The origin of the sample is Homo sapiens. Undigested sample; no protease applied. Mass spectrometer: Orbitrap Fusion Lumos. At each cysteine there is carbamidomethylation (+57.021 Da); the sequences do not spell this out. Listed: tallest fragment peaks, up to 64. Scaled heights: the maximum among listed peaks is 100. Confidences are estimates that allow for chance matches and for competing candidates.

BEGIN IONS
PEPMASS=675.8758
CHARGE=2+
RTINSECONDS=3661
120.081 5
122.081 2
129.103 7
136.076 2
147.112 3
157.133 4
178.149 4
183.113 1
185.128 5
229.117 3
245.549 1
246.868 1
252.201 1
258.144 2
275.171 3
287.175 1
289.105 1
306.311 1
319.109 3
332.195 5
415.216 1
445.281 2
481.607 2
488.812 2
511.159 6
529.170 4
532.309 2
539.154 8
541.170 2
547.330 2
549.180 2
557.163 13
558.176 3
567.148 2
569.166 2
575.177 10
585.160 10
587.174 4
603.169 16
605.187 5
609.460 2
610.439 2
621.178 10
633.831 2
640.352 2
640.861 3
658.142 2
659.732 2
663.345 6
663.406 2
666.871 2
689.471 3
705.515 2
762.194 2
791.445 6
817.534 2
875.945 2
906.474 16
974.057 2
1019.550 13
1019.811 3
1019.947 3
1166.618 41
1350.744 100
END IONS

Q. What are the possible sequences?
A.
- ALFLDKMGSLQK	0.99

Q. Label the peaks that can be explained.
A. precursor (1350.744), y10 (1166.618), y8 (906.474), y9 (1019.550), y1-H2O (129.103), y6 (663.345), y7 (791.445), immonium F (120.081), b3 (332.195), b2 (185.128), a2 (157.133), y2 (275.171), y1 (147.112), y5 (532.309), y2-NH3 (258.144), b4 (445.281), precursor-H2O^2 (666.871), y11^2 (640.352)

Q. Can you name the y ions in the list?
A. y1, y2, y5, y6, y7, y8, y9, y10 and y11.

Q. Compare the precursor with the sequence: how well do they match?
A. The deviation from the calculated m/z of 675.8761 is -0.5 ppm.

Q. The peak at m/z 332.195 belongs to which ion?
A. mz=332.195; ion=b3; description=the first 3 residues (ALF), charge 1+